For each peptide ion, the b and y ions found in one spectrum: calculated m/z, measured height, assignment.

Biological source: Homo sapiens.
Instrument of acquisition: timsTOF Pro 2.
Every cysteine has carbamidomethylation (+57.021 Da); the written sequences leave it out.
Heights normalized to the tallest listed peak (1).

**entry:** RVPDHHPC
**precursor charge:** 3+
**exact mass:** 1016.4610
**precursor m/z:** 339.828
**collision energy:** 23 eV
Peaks
468.257	1.00 <b4>
276.101	0.51 <y2>
256.177	0.42 <b2>
605.315	0.38 <b5>
413.160	0.22 <y3>

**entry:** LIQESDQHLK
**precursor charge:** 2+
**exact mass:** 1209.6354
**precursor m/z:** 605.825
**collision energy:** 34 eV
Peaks
727.373	1.00 <y6>
227.175	0.88 <b2>
397.256	0.71 <y3>
525.314	0.64 <y4>
984.474	0.60 <y8>
640.341	0.51 <y5>
856.416	0.48 <y7>
355.234	0.30 <b3>

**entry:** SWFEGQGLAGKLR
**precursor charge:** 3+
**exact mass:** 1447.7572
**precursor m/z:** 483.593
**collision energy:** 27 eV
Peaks
735.310	1.00 <b6>
416.298	0.88 <y3>
357.735	0.78 <y7^2>
714.462	0.53 <y7>
514.796	0.38 <y10^2>
1028.585	0.28 <y10>
421.187	0.27 <b3>

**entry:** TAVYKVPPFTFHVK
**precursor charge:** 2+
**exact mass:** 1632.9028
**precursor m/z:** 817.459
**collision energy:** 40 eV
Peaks
563.319	1.00 <b5>
662.387	0.99 <b6>
972.530	0.73 <y8>
1071.599	0.61 <y9>
272.160	0.60 <b3>
435.224	0.60 <b4>
875.477	0.60 <y7>
1199.693	0.51 <y10>
1461.825	0.46 <y12>
530.309	0.34 <y4>
631.356	0.34 <y5>
1251.677	0.28 <b11>
383.240	0.27 <y3>
759.440	0.27 <b7>
778.425	0.24 <y6>
1362.757	0.13 <y11>

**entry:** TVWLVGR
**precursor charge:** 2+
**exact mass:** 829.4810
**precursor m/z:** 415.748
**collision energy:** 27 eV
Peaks
630.372	1.00 <y5>
387.203	0.92 <b3>
500.287	0.86 <b4>
331.209	0.60 <y3>
444.293	0.50 <y4>